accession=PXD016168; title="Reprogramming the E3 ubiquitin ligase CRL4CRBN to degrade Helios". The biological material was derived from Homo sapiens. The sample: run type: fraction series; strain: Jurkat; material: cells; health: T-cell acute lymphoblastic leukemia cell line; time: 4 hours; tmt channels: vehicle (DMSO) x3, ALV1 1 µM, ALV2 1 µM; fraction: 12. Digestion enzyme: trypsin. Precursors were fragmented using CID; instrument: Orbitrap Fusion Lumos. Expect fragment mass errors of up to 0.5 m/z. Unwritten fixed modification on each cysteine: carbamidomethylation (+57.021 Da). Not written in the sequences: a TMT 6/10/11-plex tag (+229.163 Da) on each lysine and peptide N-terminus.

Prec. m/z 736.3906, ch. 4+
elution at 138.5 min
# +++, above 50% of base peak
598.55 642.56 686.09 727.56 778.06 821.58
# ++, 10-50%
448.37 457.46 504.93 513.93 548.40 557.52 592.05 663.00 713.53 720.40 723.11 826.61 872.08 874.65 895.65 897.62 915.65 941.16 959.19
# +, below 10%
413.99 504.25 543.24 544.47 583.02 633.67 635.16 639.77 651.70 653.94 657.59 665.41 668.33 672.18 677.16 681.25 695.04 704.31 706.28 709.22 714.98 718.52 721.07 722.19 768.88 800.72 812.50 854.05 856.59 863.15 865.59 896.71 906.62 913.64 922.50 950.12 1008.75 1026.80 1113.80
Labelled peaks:
b9^2 557.52
y10^2 598.55
b4 642.56
y11^2 663.00
b12-H2O^2 686.09
b12^2 695.04
b5 713.53
y12^2 720.40
y13^2 778.06
y14-H2O^2 812.50
y14^2 821.58
b6 826.61
y15^2 872.08
b15^2 874.65
b7-H2O 895.65
b7-H2O+i 896.71
b7 913.64
y16^2 915.65
y17^2 959.19
b8-H2O 1008.75
b8 1026.80
b9 1113.80
Possible identities:
* VAELALSLSSTSDDEPPSSVSHGAK: 99%
Modified residues: only the fixed ones
Chemical formula: C120[13C]8H210N30[15N]2O46
Error: +1.6 ppm
Matched intensity: 57%
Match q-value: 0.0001
Protein: Cap-specific mRNA (nucleoside-2'-O-)-methyltransferase 1 (CMTR1, Q8N1G2)
Residues: 20-44
Species: Homo sapiens